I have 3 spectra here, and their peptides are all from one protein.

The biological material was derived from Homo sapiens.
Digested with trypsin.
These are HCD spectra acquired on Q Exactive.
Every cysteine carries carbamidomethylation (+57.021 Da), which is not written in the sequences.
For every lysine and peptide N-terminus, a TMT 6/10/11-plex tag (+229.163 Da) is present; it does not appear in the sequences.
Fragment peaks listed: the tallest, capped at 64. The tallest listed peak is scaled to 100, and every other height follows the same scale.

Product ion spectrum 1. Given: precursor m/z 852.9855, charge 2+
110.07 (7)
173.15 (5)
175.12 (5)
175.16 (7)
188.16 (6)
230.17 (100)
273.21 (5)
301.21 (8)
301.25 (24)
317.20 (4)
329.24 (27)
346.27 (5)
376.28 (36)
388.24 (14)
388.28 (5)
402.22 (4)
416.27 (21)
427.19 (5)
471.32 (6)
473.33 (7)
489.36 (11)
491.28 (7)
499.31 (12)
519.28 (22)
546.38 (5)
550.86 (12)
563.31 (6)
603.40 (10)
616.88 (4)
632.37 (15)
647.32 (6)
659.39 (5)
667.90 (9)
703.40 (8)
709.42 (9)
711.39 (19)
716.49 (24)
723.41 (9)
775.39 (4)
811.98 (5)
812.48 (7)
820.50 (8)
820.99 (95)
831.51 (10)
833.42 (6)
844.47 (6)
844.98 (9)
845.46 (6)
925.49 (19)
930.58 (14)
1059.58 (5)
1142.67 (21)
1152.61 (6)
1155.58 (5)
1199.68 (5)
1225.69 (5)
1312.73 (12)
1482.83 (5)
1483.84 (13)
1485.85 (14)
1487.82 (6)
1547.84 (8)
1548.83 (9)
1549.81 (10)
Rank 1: VSM[Oxidation]PDVDLNLK
Estimated confidence: 0.99
Could also be: none
Assigned peaks:
  230.17 cleaved tag
  820.99 parent-CH4SO++
  376.28 y1+
  329.24 b1+
  301.25 a1+
  716.49 y4+
  1142.67 y8+
  416.27 b2+
  925.49 b7-CH4SO+
  711.39 b5-CH4SO+
  930.58 y6+
  499.31 b3-CH4SO+
  1312.73 y10-CH4SO+
  489.36 y2+
  831.51 y5+
  603.40 y3+
  1152.61 b9-CH4SO+
  844.47 parent-NH3++
  563.31 b3+
  388.28 a2+
  427.19 int(PDVD)
  775.39 b5+

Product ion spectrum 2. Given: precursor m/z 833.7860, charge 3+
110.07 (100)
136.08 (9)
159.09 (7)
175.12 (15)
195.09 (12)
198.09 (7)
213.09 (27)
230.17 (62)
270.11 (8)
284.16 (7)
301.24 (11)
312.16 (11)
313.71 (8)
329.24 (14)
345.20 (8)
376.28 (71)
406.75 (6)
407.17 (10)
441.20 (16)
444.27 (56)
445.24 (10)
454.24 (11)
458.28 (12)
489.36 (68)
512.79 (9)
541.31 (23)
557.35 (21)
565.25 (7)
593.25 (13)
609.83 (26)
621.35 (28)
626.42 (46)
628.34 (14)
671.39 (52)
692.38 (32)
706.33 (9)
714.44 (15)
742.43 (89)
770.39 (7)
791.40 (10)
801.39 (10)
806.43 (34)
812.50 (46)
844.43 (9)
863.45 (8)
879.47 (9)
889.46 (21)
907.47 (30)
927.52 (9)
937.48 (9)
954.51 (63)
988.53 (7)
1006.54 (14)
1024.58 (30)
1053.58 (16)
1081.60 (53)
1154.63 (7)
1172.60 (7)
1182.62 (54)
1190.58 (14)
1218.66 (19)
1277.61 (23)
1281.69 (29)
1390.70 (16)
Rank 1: VDINAPDVEVHGPDWHLK
Estimated confidence: 0.99
Could also be: none
Assigned peaks:
  110.07 immonium H
  742.43 b5+
  376.28 y1+
  489.36 y2+
  954.51 b7+
  230.17 cleaved tag
  444.27 b2+
  1182.62 b9+
  1081.60 y7+
  671.39 b4+
  812.50 y4+
  626.42 y3+
  1024.58 y6+
  1281.69 b10+
  213.09 int(PD)
  609.83 y8++
  541.31 y7++
  557.35 b3+
  1218.66 y8+
  1053.58 b8+
  441.20 int(PDVE)
  714.44 a5+
  329.24 b1+
  195.09 int(HG)
  301.24 a1+
  312.16 int(PDV)
  407.17 int(HGPD)
  844.43 b14++
  927.52 y5+
  512.79 y6++
  313.71 y3++
  270.11 int(GPD)
  159.09 immonium W
  1154.63 a9+
  406.75 y4++

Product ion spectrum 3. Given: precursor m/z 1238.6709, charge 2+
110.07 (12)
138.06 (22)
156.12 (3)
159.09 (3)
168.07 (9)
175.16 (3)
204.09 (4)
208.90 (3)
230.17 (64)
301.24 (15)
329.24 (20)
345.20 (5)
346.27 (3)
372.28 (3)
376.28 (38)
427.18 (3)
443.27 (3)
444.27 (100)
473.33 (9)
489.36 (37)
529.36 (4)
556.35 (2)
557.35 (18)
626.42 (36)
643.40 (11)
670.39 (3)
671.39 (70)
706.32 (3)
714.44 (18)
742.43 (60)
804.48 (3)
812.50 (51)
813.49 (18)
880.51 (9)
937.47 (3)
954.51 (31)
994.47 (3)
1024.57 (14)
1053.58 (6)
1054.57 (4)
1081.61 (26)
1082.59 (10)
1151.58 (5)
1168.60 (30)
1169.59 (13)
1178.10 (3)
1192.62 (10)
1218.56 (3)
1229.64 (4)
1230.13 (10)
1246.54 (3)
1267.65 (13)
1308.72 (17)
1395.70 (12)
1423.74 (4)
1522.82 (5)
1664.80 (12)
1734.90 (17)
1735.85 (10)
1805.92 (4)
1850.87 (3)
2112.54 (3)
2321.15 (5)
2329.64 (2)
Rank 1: VDINAPDVDVQGPDWHLK
Estimated confidence: 0.99
Could also be: none
Assigned peaks:
  444.27 b2+
  671.39 b4+
  230.17 cleaved tag
  742.43 b5+
  812.50 y4+
  376.28 y1+
  489.36 y2+
  626.42 y3+
  954.51 b7+
  1168.60 b9+
  1081.61 y7+
  329.24 b1+
  557.35 b3+
  714.44 a5+
  1734.90 y13+
  1308.72 y9+
  301.24 a1+
  1024.57 y6+
  110.07 immonium H
  643.40 a4+
  1230.13 parent-NH3++
  1192.62 y8-NH3+
  1053.58 b8+
  1151.58 b9-NH3+
  1522.82 y11+
  1423.74 y10+
  529.36 a3+
  1805.92 y14+
  1229.64 parent-H2O++
  159.09 immonium W
  994.47 b16++
  427.18 int(PDVD)
  937.47 b7-NH3+

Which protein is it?
Neuroblast differentiation-associated protein AHNAK (AHNAK, Q09666).